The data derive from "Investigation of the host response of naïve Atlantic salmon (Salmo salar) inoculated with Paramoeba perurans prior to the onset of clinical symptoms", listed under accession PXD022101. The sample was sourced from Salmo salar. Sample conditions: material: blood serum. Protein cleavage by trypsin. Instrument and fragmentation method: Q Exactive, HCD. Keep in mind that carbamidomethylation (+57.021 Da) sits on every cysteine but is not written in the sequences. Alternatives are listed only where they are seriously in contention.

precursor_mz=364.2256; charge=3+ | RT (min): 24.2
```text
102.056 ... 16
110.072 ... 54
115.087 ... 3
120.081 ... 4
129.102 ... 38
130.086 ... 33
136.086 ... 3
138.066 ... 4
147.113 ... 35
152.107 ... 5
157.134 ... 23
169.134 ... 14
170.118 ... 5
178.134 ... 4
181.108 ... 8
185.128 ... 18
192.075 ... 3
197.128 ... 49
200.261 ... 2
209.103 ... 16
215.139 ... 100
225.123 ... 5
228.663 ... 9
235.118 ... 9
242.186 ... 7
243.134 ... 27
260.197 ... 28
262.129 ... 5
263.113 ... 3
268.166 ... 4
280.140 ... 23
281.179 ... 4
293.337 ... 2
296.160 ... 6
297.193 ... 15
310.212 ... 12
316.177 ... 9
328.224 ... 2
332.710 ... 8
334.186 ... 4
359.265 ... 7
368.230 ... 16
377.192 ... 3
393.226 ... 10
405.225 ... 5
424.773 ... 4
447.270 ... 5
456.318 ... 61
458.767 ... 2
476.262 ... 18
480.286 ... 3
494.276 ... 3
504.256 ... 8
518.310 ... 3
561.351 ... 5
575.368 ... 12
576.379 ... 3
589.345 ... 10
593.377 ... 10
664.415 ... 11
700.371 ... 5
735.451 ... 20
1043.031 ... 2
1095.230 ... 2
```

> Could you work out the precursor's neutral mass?
Using (m/z − 1.00728) × 3, the mass is 1089.655 Da.

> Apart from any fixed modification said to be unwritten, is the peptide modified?
No, there is none to report.

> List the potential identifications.
LELAAHPVIK (prob. 0.99)

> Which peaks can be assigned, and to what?
147.113 is y1 +K; 260.197 is y2 +I; 359.265 is y3 +V; 456.318 is y4 +P; 228.663 is y4^2+; 593.377 is y5 +H; 297.193 is y5^2+; 664.415 is y6 +A; 332.710 is y6^2+; 735.451 is y7 +A; 368.230 is y7^2+; 424.773 is y8^2+ +L; 243.134 is b2 +LE; 129.102 is y1-H2O; 130.086 is y1-NH3; 242.186 is y2-H2O; 225.123 is b2-H2O; 480.286 is b5-H2O; 215.139 is a2; 328.224 is a3; 157.134 is LA-CO internal; 169.134 is PV-CO internal; 181.108 is AH-CO internal; 185.128 is LA internal; 197.128 is PV internal; 209.103 is AH internal; 235.118 is HP internal; 280.140 is AAH internal; 310.212 is PVI internal; 334.186 is HPV internal; 377.192 is AAHP internal; 393.226 is LAAH internal; 405.225 is AHPV internal; 447.270 is HPVI internal; 102.056 is immonium E; 110.072 is immonium H

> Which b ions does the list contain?
b2.

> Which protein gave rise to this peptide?
Sulfhydryl oxidase (LOC106584316, A0A1S3PBL0), residues 324 to 333.